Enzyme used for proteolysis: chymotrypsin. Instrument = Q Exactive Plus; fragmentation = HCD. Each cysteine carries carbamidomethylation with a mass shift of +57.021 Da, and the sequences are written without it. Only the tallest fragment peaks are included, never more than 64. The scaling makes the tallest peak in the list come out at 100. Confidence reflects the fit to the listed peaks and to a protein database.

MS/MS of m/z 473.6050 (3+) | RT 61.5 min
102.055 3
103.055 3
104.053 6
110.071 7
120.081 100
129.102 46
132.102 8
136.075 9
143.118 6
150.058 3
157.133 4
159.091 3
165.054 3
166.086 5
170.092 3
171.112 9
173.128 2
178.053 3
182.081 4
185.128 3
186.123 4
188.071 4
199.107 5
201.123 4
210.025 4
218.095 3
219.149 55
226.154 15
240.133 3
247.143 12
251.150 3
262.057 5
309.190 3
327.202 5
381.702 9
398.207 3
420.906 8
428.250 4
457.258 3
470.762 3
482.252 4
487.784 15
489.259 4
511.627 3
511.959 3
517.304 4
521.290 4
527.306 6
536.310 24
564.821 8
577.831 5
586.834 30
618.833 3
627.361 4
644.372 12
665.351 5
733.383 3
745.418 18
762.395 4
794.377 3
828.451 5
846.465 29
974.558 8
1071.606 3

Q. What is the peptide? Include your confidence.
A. FVTPKTTGARVEL [very high]

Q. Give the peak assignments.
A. 102.055 imm(E), 120.081 imm(F), 132.102 y(1), 171.112 internal-TP-CO, 173.128 internal-VT-CO, 199.107 internal-TP, 201.123 internal-VT, 219.149 a(2), 226.154 internal-PK, 247.143 b(2), 309.190 internal-TPK-H2O, 327.202 internal-TPK, 428.250 internal-TPKT, 487.784 y(9)++, 521.290 b(10)-H2O++, 527.306 y(10)-H2O++, 536.310 y(10)++, 577.831 y(11)-H2O++, 586.834 y(11)++, 627.361 y(12)-H2O++, 644.372 y(6), 745.418 y(7), 828.451 y(8)-H2O, 846.465 y(8), 974.558 y(9), 1071.606 y(10)

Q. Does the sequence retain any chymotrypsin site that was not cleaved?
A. Yes: after F1 (1 in all).

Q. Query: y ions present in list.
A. y1, y6, y7, y8, y9, y10 and y11.

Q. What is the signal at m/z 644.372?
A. Ion y(6) is the peak at m/z 644.372: the last 6 residues (GARVEL), charge 1+.

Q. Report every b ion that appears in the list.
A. b2.